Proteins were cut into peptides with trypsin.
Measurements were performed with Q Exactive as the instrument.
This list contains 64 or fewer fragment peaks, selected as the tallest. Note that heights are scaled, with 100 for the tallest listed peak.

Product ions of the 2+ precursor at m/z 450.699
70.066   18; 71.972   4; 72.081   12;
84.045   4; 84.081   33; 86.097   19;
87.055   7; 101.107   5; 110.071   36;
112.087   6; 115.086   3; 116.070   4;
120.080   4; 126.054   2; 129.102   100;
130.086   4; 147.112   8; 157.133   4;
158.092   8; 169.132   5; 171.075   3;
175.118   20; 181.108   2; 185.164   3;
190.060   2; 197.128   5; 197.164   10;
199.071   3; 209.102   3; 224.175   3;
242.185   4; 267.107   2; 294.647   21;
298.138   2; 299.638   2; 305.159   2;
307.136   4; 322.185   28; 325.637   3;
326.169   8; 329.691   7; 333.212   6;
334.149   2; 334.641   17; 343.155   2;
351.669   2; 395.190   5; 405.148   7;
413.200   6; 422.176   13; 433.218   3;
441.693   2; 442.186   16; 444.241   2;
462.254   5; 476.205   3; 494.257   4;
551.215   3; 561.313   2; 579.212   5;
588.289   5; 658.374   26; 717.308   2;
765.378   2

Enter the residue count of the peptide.
It has 7 residues.

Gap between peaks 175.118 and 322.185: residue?
The spacing of 147.067 matches phenylalanine (F), whose residue mass is 147.068.

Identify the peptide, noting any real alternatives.
[Gln->pyro-Glu]-QSNHEFR (confidence 99%)

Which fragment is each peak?
a1+ = 84.05, imm. N = 87.06, imm. H = 110.07, imm. R-NH3 = 112.09, imm. F = 120.08, y1-NH3+ = 158.09, a2+ = 171.08, y1+ = 175.12, b2+ = 199.07, y4++ = 294.65, y2-NH3+ = 305.16, y2+ = 322.19, y5-NH3++ = 343.16, y5++ = 351.67, y3-H2O+ = 433.22, precursor-H2O++ = 441.69, precursor-NH3++ = 442.19, a5+ = 551.22, b5+ = 579.21, y4+ = 588.29

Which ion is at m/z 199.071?
You are looking at b2+ at m/z 199.071, which corresponds to the first 2 residues (QS), charge 1+.

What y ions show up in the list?
y1, y2, y4 and y5.